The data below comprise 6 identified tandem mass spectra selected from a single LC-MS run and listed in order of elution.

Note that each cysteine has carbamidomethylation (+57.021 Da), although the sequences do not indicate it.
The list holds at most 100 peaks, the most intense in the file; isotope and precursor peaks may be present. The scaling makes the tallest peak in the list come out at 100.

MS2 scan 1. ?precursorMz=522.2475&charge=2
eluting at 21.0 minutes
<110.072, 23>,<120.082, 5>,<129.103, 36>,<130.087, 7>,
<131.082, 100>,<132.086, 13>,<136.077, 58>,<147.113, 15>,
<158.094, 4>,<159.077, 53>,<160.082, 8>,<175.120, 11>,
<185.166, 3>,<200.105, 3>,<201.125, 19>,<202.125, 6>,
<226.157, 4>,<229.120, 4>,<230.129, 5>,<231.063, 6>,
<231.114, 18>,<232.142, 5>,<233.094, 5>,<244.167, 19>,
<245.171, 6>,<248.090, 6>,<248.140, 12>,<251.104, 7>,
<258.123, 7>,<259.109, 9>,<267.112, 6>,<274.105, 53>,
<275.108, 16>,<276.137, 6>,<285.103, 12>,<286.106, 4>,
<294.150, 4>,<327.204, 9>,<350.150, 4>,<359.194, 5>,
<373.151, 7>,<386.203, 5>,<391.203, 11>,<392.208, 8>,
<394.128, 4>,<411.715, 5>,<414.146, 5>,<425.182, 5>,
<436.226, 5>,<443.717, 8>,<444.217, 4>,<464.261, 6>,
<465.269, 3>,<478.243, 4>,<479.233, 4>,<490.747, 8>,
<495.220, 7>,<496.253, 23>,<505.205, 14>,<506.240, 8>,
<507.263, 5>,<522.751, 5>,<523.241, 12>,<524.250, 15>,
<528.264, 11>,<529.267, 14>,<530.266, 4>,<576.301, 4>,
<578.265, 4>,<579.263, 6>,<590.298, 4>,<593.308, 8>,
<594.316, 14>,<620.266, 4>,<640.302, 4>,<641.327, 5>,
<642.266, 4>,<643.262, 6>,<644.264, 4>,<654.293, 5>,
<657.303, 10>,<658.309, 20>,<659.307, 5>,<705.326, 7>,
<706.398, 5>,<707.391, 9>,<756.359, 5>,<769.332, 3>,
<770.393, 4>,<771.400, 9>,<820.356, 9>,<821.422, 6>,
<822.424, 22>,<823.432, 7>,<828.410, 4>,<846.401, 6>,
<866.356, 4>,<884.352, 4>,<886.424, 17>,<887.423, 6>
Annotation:
| m/z | ion |
|---|---|
| 147.11 | y1 |
| 244.17 | y2 |
| 391.20 | y3 |
| 528.26 | y4 |
| 657.30 | y5 |
| 770.39 | y6 |
| 159.08 | b2 |
| 274.11 | b3 |
| 129.10 | y1-H2O |
| 130.09 | y1-NH3 |
| 226.16 | y2-H2O |
| 327.20 | y3-CH4SO |
| 464.26 | y4-CH4SO |
| 593.31 | y5-CH4SO |
| 821.42 | y7-CH4SO |
| 131.08 | a2 |
| 414.15 | EHM[Oxidation] internal |
| 495.22 | DIEH internal |
| 110.07 | Imm-H |
| 132.09 | a2 13C |
| 160.08 | b2 13C |
| 245.17 | y2 13C |
| 275.11 | b3 13C |
| 465.27 | y4-CH4SO 13C |
Candidates, best first: {"SADIEHM[Oxidation]PK": "99%"}
Residues the ladder does not order: S1-A2

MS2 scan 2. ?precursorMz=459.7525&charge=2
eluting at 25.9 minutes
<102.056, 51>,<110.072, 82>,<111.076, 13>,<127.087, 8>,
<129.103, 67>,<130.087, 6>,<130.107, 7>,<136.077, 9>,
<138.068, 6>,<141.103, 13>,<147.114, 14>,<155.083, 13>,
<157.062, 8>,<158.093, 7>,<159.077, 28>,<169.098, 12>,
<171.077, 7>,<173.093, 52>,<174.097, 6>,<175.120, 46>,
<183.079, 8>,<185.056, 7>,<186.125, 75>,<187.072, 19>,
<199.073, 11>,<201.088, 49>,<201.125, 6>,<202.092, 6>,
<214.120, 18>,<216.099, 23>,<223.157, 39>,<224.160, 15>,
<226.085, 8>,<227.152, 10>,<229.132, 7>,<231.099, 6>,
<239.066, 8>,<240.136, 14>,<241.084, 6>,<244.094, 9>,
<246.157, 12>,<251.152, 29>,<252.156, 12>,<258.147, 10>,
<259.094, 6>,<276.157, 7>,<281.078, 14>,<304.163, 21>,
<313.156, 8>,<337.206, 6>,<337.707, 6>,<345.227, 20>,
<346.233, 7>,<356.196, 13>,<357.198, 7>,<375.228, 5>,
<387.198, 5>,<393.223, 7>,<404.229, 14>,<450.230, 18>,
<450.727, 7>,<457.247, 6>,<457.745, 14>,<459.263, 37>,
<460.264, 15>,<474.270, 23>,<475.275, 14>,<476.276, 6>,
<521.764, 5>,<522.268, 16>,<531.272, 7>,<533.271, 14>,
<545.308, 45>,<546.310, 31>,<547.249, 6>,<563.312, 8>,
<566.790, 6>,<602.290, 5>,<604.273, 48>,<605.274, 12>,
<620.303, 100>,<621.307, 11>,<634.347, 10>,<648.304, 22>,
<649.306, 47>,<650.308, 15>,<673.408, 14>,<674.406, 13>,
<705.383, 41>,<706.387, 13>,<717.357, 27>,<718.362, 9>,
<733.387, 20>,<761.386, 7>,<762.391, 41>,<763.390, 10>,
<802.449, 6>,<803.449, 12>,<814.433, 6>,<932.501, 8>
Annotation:
| m/z | ion |
|---|---|
| 147.11 | y1 |
| 276.16 | y2 |
| 375.23 | y3 |
| 563.31 | y5 |
| 634.35 | y6 |
| 705.38 | y7 |
| 214.12 | b2 |
| 356.20 | b4 |
| 129.10 | y1-H2O |
| 130.09 | y1-NH3 |
| 258.15 | y2-H2O |
| 186.13 | a2 |
| 102.06 | Imm-E |
| 130.11 | y1-H2O 13C |
| 706.39 | y7 13C |
Candidates, best first: {"NVAASTVEK": "90%"}
Residues the ladder does not order: N1-V2, S5-T6
Likely interfering peptide: NEAEEEKAEVAR/3 at m/z 458.89, with y1 175.12, b2 244.09, y2 246.16, y3 345.23, y4 474.27, y5 545.31, y6 673.41, y7 802.45

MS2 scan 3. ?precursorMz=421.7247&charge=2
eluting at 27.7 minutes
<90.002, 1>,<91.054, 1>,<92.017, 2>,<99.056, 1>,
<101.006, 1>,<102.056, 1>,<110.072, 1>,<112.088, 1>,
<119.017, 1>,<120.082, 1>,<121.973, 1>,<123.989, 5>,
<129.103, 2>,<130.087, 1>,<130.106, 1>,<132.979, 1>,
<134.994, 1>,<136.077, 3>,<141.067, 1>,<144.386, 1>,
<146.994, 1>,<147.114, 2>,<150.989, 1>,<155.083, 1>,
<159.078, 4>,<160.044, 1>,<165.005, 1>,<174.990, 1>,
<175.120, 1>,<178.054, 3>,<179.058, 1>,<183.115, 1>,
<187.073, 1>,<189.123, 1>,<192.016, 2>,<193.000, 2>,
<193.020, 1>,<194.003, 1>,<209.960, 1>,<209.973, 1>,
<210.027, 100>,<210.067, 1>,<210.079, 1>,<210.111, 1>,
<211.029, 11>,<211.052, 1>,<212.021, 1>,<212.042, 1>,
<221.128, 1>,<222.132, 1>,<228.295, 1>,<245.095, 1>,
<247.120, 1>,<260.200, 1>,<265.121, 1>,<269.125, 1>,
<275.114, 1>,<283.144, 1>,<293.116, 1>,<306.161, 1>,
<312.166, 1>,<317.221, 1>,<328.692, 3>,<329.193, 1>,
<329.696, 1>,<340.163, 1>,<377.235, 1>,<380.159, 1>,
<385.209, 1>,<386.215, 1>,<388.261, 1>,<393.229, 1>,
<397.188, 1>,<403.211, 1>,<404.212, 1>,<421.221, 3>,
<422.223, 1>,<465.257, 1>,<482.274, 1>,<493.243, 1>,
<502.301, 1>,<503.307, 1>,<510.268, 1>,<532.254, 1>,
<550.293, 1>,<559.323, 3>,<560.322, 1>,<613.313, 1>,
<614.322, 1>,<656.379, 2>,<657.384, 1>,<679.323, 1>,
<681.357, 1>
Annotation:
| m/z | ion |
|---|---|
| 147.11 | y1 |
| 260.20 | y2 |
| 317.22 | y3 |
| 388.26 | y4 |
| 502.30 | y5 |
| 559.32 | y6 |
| 656.38 | y7 |
| 328.69 | y7(2+) |
| 187.07 | b2 |
| 129.10 | y1-H2O |
| 130.09 | y1-NH3 |
| 159.08 | a2 |
| 130.11 | y1-H2O 13C |
| 329.19 | y7(2+) 13C |
| 329.70 | y7(2+) 13C2 |
| 503.31 | y5 13C |
| 560.32 | y6 13C |
| 657.38 | y7 13C |
Candidates, best first: {"DAPGNAGLK": "90%"}
Residues the ladder does not order: D1-A2

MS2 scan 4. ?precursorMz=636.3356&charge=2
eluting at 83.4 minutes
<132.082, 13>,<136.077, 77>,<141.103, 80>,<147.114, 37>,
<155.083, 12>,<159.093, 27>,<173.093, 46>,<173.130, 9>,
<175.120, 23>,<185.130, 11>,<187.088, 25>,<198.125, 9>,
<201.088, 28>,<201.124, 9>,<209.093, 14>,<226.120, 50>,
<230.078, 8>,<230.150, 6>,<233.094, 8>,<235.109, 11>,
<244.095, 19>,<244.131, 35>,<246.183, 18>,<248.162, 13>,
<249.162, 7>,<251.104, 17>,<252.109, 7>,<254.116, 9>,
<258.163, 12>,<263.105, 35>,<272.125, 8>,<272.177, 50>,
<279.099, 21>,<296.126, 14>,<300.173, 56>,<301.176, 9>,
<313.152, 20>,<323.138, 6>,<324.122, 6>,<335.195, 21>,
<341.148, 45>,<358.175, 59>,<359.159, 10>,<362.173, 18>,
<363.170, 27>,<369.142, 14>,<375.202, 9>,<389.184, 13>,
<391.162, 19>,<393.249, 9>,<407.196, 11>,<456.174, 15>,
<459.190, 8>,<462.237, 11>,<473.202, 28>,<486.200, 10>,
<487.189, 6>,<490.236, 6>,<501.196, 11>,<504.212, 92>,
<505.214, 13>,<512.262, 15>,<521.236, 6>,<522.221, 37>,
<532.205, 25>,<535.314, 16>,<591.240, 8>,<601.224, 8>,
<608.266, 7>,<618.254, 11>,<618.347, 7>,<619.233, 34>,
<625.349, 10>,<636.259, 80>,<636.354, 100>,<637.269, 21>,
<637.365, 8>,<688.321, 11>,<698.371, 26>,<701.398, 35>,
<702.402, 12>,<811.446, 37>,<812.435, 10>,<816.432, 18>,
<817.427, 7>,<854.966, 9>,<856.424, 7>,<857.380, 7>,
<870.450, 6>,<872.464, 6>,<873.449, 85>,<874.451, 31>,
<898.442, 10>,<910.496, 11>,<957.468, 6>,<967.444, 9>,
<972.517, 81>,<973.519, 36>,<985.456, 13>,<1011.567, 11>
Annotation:
| m/z | ion |
|---|---|
| 147.11 | y1 |
| 375.20 | y3 |
| 512.26 | y4 |
| 625.35 | y5 |
| 910.50 | y7 |
| 263.11 | b2 |
| 362.17 | b3 |
| 244.13 | y2-NH3 |
| 358.18 | y3-NH3 |
| 235.11 | a2 |
| 159.09 | Imm-W |
Candidates, best first: {"FDVVWLHNNK": "90%"}
Residues the ladder does not order: F1-D2, V4-W5

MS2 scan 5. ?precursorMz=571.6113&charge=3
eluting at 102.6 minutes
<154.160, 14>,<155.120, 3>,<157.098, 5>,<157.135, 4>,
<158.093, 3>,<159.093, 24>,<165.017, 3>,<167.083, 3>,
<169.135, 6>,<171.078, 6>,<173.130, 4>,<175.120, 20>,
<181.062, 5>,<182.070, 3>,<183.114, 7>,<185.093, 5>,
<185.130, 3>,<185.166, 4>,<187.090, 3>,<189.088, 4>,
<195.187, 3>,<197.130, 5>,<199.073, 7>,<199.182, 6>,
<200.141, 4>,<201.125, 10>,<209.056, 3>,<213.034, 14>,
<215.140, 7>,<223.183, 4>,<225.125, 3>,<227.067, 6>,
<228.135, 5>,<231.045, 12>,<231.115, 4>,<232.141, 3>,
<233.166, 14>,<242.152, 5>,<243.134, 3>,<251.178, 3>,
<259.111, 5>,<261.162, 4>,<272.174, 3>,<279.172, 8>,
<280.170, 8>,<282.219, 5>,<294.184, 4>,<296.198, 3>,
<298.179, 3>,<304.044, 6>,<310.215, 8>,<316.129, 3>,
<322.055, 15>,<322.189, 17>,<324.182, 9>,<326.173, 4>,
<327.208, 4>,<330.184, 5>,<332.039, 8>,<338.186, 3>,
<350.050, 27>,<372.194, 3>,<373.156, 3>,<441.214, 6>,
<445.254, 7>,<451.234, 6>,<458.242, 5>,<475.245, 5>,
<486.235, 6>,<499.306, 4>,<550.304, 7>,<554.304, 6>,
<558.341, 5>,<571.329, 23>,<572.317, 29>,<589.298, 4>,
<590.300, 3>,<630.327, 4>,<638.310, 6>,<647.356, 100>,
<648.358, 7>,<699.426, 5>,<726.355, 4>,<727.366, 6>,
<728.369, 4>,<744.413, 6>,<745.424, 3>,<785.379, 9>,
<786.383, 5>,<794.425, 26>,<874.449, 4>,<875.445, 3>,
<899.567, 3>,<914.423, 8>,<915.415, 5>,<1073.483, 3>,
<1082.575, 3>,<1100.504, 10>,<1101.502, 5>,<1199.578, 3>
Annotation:
| m/z | ion |
|---|---|
| 175.12 | y1 |
| 338.19 | y2 |
| 475.25 | y3 |
| 638.31 | y4 |
| 785.38 | y5 |
| 914.42 | y6 |
| 1100.50 | y7 |
| 1199.58 | y8 |
| 158.09 | y1-NH3 |
| 199.07 | b2-H2O |
| 189.09 | a2 |
| 159.09 | Imm-W |
| 786.38 | y5 13C |
| 1101.50 | y7 13C |
Candidates, best first: {"ESPSLVWEFYHYR": "90%"}
Residues the ladder does not order: E1-L5

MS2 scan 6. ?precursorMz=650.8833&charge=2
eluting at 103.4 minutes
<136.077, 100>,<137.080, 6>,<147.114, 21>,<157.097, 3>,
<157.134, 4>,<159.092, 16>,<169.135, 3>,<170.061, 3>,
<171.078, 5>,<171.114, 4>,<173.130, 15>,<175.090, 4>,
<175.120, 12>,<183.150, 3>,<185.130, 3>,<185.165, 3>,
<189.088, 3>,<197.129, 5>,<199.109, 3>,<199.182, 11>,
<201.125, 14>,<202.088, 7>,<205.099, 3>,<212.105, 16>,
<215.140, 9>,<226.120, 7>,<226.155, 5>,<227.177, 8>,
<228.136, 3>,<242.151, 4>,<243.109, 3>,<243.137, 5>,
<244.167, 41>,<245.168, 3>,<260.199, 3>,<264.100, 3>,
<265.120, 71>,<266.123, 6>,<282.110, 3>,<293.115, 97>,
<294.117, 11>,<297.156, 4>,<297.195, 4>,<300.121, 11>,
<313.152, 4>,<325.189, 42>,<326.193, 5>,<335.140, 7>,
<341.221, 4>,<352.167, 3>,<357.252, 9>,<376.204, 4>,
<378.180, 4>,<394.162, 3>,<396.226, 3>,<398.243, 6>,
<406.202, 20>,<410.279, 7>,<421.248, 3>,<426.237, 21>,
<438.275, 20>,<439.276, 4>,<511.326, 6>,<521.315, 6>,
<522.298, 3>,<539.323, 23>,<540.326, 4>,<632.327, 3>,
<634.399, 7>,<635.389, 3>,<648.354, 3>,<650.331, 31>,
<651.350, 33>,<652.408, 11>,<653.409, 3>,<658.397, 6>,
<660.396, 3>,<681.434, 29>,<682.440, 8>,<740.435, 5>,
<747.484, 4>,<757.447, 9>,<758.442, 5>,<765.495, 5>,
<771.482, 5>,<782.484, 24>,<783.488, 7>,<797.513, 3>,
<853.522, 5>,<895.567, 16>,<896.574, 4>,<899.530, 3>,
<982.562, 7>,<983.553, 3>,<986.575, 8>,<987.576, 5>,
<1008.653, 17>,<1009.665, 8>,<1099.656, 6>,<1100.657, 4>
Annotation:
| m/z | ion |
|---|---|
| 147.11 | y1 |
| 244.17 | y2 |
| 357.25 | y3 |
| 681.43 | y6 |
| 341.22 | y6(2+) |
| 782.48 | y7 |
| 895.57 | y8 |
| 1008.65 | y9 |
| 293.12 | b2 |
| 406.20 | b3 |
| 226.16 | y2-H2O |
| 265.12 | a2 |
| 171.11 | TP-CO internal |
| 197.13 | LT-H2O internal |
| 199.11 | TP internal |
| 199.18 | LL-CO internal |
| 212.11 | PN internal |
| 215.14 | LT internal |
| 227.18 | LL internal |
| 228.14 | NI internal |
| 243.14 | EL internal |
| 313.15 | TPN internal |
| 325.19 | PNI internal |
| 426.24 | LTPN internal |
| 438.28 | PNII internal |
| 136.08 | Imm-Y |
| 137.08 | Imm-Y 13C |
| 245.17 | y2 13C |
| 266.12 | a2 13C |
| 294.12 | b2 13C |
| 326.19 | PNI internal 13C |
| 439.28 | PNII internal 13C |
| 682.44 | y6 13C |
| 783.49 | y7 13C |
| 896.57 | y8 13C |
| 1009.67 | y9 13C |
Candidates, best first: {"YELLTPNIIPK": "99%"}
Residues the ladder does not order: Y1-E2, P6-I8

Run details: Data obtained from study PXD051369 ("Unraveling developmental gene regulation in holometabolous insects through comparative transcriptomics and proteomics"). In terms of species, the sample is from Bombyx mori. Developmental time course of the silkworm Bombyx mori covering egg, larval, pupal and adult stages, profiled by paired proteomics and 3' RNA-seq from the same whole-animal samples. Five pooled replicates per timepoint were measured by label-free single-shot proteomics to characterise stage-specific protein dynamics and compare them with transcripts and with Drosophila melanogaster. Peptides were generated by digestion with trypsin. Acquired on Orbitrap Exploris 480 with HCD.